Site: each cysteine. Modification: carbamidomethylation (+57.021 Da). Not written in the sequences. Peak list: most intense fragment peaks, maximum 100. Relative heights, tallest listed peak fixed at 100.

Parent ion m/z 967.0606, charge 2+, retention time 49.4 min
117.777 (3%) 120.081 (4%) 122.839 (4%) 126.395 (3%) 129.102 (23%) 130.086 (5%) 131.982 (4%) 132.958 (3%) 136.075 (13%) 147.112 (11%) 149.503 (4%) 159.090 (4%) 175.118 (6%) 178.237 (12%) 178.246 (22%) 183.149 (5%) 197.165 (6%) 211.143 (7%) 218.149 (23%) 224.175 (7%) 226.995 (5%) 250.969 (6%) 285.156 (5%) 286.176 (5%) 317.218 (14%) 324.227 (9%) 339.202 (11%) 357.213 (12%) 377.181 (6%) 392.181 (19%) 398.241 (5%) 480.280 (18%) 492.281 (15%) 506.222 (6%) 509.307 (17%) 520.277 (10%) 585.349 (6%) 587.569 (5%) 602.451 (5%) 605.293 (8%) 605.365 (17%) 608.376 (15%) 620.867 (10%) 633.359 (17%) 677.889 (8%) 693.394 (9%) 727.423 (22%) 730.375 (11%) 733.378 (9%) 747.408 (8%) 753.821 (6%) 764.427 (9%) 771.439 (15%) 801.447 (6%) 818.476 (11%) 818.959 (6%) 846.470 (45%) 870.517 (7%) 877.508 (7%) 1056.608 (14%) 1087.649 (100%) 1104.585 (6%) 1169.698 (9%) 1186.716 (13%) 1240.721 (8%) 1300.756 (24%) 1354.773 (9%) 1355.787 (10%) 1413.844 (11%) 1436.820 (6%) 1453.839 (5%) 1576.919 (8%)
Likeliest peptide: KLDYINVPILANVYVAK 99%
Modified residues: none
Molecular formula: C92H149N21O24
Error: -0.9 ppm
Cleavages seen: 13 of 16
Measured neutral mass: 1932.107 Da
Interpreted peaks: y1 +K = 147.112 | y2 +A = 218.149 | y3 +V = 317.218 | y4 +Y = 480.280 | y6 +NV = 693.394 | y7 +A = 764.427 | y8 +L = 877.508 | y10 +PI = 1087.649 | y11 +V = 1186.716 | y12 +N = 1300.756 | y13 +I = 1413.844 | y14 +Y = 1576.919 | b3 +KLD = 357.213 | b4 +Y = 520.277 | b5 +I = 633.359 | b6 +N = 747.408 | b7 +V = 846.470 | b9 +PI = 1056.608 | b10 +L = 1169.698 | b10^2 = 585.349 | b11 +A = 1240.721 | b11^2 = 620.867 | b12 +N = 1354.773 | b12^2 = 677.889 | b13 +V = 1453.839 | b13^2 = 727.423 | y1-H2O = 129.102 | y1-NH3 = 130.086 | b2-H2O = 224.175 | b3-H2O = 339.202 | b6-NH3 = 730.375 | b13-NH3 = 1436.820 | a4 = 492.281 | a5 = 605.365 | a7 = 818.476 | int(PI-CO) = 183.149 | int(PI) = 211.143 | int(ANV) = 285.156 | int(PIL) = 324.227 | int(NVY) = 377.181 | int(LDY) = 392.181 | int(LANV) = 398.241 | int(DYIN) = 506.222 | int(PILAN) = 509.307 | int(PILANV) = 608.376 | Y immonium = 136.075 | b12 iso1 = 1355.787

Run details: Derived from Prevotella intermedia ATCC 25611 = DSM 20706. Sample details: strain: ATCC 25611; medium: brain-heart infusion and tryptic soy broth with hemin, vitamin K and cysteine; time: 24 h growth. The digest was prepared with trypsin. MS/MS on Orbitrap Fusion Lumos, fragmentation by HCD.